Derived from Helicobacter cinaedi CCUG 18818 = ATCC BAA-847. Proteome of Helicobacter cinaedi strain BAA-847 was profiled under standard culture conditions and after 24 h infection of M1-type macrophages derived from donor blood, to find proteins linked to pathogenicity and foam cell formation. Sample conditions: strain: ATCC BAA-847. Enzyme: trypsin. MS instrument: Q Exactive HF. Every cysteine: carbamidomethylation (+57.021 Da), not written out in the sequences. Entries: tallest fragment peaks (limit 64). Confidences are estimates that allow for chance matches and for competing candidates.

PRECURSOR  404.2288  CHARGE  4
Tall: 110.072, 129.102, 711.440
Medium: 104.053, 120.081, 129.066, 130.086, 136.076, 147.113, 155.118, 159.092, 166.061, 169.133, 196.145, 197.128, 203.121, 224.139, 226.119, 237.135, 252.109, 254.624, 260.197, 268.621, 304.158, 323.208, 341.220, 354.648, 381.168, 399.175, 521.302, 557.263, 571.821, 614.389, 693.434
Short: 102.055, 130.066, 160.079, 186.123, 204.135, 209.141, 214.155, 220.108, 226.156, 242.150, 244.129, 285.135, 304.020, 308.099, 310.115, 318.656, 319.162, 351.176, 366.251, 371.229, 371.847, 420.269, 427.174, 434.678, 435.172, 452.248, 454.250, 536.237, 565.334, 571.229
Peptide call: QIVMTSDKPPKEIK
Chance of being right: 0.99
Elemental formula: C71H124N18O22S
Calculated monoisotopic mass: 1612.8858 Da
Mass error: +0.2 ppm
Intensity explained: 42%
Bonds covered: 9 of 13
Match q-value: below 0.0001
Protein match: Chromosomal replication initiator protein DnaA (dnaA, A0ABN0B9I6)
Species: Helicobacter cinaedi
Fragment assignments:
y1: 147.113
y2: 260.197
y5: 614.389
y6: 711.440
y7++: 420.269
y9++: 521.302
y10++: 571.821
b2: 242.150
b3: 341.220
y1-H2O: 129.102
y1-NH3: 130.086
y3-H2O: 371.229
y6-H2O: 693.434
b2-H2O: 224.139
b3-H2O: 323.208
b4-H2O: 454.250
a2: 214.155
int. PPKE: 452.248
int. PPKEI: 565.334
imm E: 102.055
imm M: 104.053